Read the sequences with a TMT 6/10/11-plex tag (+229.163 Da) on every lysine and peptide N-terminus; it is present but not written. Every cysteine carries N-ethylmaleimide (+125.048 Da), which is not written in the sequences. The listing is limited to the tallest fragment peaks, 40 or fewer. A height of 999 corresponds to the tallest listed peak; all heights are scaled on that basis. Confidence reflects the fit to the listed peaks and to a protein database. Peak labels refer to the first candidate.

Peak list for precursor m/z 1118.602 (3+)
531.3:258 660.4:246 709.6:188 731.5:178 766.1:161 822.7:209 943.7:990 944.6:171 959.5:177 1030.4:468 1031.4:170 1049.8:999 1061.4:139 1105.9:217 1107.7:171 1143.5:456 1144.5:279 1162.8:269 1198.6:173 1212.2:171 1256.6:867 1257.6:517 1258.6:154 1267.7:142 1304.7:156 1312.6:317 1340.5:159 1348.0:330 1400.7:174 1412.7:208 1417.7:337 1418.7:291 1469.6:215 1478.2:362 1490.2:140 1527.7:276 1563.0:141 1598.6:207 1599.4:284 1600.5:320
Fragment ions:
  1417.7 y_11
  766.1 y_12++
  822.7 y_13++
  943.7 y_15++
  1049.8 y_17++
  1105.9 y_18++
  1162.8 y_19++
  1198.6 y_20++
  1312.6 y_21++
  1348.0 y_22++
  1412.7 y_23++
  1478.2 y_24++
  1527.7 y_25++
  531.3 b_3
  660.4 b_4
  959.5 b_6
  1030.4 b_7
  1143.5 b_8
  1256.6 b_9
  1340.5 b_22++
  1490.2 b_25++
  1400.7 y_11-NH3
  1061.4 b_17++ or y_7
  1031.4 b_7 M+1
  1144.5 b_8 M+1
  1257.6 b_9 M+1
  1418.7 y_11 M+1
First choice: AVMEACALLPDLEILPSGDRTEIGEK (prob. 99%)
Elemental formula: C141[13C]8H247N33[15N]2O47S2; Matched intensity: 79%; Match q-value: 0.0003; Stretches of unproven order: P10-D11, L12-E13, P16-E22, I23-E25

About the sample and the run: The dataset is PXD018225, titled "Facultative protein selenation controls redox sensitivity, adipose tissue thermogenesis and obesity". Material from Mus musculus was analysed. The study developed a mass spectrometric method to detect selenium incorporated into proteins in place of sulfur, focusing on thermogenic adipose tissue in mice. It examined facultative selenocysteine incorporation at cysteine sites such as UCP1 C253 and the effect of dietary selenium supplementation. Proteolysis was carried out with trypsin. The measurements used LTQ Orbitrap Velos as the mass spectrometer and CID for fragmentation. Expect fragment mass errors of up to 0.5 m/z.